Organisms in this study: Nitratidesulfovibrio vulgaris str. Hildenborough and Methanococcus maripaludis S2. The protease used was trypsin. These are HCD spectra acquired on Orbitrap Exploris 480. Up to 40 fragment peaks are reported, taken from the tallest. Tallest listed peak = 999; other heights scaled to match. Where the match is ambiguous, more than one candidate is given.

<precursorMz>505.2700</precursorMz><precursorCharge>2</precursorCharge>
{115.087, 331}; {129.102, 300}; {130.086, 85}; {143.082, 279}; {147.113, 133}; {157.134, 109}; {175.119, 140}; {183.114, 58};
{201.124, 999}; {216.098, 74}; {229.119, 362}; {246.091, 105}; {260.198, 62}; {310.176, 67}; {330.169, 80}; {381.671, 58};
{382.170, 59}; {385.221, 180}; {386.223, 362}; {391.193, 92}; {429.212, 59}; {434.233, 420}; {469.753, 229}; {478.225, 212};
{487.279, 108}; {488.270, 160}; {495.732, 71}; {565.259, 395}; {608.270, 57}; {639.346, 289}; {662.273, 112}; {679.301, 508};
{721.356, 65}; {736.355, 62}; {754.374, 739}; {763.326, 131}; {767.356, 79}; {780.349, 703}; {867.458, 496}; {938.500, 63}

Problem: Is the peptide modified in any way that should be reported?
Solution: Nope.

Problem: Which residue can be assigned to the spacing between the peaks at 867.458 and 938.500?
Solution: Taking the difference yields 71.042, in agreement with alanine (A), residue mass 71.037.

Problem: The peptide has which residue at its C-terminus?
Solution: It is lysine (K).

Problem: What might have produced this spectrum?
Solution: {"AALDSNKYK": 0.99}

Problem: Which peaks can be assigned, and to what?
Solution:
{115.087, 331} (a2); {129.102, 300} (y1-H2O); {130.086, 85} (y1-NH3); {143.082, 279} (b2); {147.113, 133} (y1); {157.134, 109} (none); {175.119, 140} (none); {183.114, 58} (none);
{201.124, 999} (none); {216.098, 74} (none); {229.119, 362} (none); {246.091, 105} (none); {260.198, 62} (none); {310.176, 67} (y2); {330.169, 80} (none); {381.671, 58} (none);
{382.170, 59} (none); {385.221, 180} (none); {386.223, 362} (none); {391.193, 92} (none); {429.212, 59} (none); {434.233, 420} (y7 2+); {469.753, 229} (y8 2+); {478.225, 212} (none);
{487.279, 108} (none); {488.270, 160} (none); {495.732, 71} (none); {565.259, 395} (none); {608.270, 57} (none); {639.346, 289} (y5); {662.273, 112} (none); {679.301, 508} (none);
{721.356, 65} (none); {736.355, 62} (none); {754.374, 739} (y6); {763.326, 131} (none); {767.356, 79} (none); {780.349, 703} (none); {867.458, 496} (y7); {938.500, 63} (y8)

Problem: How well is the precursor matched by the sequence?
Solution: The error is +1.4 ppm relative to the theoretical m/z of 505.2693.

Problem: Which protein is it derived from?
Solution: Putative lmo0304 (MMP0759, Q6LZ70, Methanococcus maripaludis), residues 45 to 53.

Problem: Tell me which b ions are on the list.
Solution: b2.